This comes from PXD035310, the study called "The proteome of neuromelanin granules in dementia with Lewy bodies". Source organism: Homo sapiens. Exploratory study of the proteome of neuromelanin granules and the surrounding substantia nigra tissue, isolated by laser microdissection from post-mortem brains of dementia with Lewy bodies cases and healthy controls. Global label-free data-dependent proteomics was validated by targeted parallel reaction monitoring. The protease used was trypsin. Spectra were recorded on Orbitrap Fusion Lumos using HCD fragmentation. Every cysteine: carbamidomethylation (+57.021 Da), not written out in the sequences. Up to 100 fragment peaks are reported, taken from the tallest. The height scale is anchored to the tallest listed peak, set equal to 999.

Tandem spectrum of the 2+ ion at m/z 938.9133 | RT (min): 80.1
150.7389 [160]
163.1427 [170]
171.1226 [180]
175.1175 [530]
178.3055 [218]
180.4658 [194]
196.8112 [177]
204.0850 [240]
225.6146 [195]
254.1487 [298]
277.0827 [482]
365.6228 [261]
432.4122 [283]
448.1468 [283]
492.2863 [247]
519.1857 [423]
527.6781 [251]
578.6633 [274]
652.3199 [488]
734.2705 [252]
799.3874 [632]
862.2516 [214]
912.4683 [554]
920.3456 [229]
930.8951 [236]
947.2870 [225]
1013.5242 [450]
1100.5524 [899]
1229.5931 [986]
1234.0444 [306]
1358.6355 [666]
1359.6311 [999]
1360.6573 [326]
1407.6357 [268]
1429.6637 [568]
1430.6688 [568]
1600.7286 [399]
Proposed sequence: M(ox)EGNAEESTLFCFAVR (confidence 0.99)
Chemical formula: C79H121N21O28S2; Monoisotopic mass: 1875.8131 Da; Mass error: -0.6 ppm; Intensity explained: 65%; Protein: Clathrin heavy chain 1 (CLTC, Q00610); Protein's organism: Homo sapiens
Peak assignments: 175.1175 y1, 277.0827 b2, 448.1468 b4, 492.2863 y4, 519.1857 b5, 652.3199 y5, 799.3874 y6, 912.4683 y7, 1013.5242 y8, 1100.5524 y9, 1229.5931 y10, 1358.6355 y11, 1359.6311 y11 iso1, 1429.6637 y12, 1430.6688 y12 iso1, 1600.7286 y14